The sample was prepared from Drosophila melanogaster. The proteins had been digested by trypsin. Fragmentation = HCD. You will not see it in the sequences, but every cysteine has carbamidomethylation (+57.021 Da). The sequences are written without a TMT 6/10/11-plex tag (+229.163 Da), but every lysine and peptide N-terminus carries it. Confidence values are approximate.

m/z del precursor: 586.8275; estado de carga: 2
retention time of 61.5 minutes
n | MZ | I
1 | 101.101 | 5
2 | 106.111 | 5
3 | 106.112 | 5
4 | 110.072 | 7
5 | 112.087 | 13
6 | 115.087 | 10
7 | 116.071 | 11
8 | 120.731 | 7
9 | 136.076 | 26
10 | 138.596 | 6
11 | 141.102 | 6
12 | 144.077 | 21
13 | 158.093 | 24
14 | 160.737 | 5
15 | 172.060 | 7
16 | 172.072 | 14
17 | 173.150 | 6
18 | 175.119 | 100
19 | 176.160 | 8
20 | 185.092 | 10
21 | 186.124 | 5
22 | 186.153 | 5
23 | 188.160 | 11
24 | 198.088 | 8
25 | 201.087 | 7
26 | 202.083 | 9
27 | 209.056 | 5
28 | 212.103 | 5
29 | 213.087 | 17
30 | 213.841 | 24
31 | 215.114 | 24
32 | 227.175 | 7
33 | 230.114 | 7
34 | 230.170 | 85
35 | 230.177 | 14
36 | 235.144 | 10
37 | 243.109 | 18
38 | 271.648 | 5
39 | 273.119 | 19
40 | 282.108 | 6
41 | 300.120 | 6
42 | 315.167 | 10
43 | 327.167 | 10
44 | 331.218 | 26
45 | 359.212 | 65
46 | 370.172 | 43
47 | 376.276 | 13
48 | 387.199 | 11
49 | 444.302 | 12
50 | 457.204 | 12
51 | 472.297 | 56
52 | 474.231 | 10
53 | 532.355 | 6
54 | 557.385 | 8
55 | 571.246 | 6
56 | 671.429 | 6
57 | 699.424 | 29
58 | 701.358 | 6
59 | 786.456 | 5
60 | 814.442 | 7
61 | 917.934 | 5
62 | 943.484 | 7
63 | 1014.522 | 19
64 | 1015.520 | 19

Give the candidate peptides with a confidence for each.
1. EILNSPDR, 95%

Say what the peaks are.
R-NH3 immonium (112.087), y1-NH3 (158.093), y1 (175.119), int. SP (185.092), int. NS (202.083), int. PD (213.087), int. IL (227.175), intact tag (230.170), y2-NH3 (273.119), int. SPD-H2O (282.108), int. SPD (300.120), int. LNS (315.167), a1 (331.218), b1 (359.212), y3-NH3 (370.172), y3 (387.199), a2 (444.302), y4-NH3 (457.204), b2 (472.297), y4 (474.231), a3 (557.385), y5-NH3 (571.246), a4 (671.429), b4 (699.424), y6 (701.358), b5 (786.456), y7 (814.442)

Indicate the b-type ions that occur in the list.
b1, b2, b4 and b5.

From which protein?
14-3-3 protein epsilon (14-3-3epsilon, P92177), residues 183 to 190; number of other genes with the same peptide: 1.